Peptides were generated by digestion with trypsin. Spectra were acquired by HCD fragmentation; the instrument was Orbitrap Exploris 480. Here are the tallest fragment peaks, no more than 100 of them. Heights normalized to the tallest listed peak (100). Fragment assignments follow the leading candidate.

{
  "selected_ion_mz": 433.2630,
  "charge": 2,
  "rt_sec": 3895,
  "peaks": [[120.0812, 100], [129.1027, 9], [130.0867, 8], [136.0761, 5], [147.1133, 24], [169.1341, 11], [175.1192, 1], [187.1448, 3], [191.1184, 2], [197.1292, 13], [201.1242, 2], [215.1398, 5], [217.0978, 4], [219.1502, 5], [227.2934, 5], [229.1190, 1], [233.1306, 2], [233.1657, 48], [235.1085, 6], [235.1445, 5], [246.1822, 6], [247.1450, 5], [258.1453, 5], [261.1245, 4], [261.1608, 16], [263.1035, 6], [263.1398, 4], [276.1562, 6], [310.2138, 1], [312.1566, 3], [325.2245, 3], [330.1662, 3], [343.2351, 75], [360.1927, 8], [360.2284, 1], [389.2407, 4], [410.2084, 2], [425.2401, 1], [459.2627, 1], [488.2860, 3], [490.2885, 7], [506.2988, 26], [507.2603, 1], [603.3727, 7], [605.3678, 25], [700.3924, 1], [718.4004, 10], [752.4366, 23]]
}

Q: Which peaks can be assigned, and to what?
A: 120.0812 immonium F, 129.1027 y1-H2O, 130.0867 y1-NH3, 136.0761 immonium Y, 147.1133 y1, 169.1341 internal PV-CO, 197.1292 internal PV, 219.1502 internal FV-CO, 233.1306 internal YP-CO, 233.1657 a2, 235.1445 internal VY-CO, 246.1822 y2, 247.1450 internal FV, 261.1245 internal YP, 261.1608 b2, 263.1398 internal VY, 325.2245 y3-H2O, 343.2351 y3, 360.1927 internal VYP, 360.2284 b3, 410.2084 internal FVY, 459.2627 internal VYPV, 488.2860 y4-H2O, 506.2988 y4, 507.2603 internal FVYP, 605.3678 y5, 752.4366 y6

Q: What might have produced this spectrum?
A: LFVYPVK
Probability: 99%

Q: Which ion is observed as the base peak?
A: m/z 120.0812 is assigned as immonium F, that is, the immonium ion of phenylalanine.

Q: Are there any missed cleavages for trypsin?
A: Zero.

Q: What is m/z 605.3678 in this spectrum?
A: m/z 605.3678 is due to y5, that is, the last 5 residues (VYPVK), charge 1+.

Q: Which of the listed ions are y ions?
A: y1, y2, y3, y4, y5 and y6.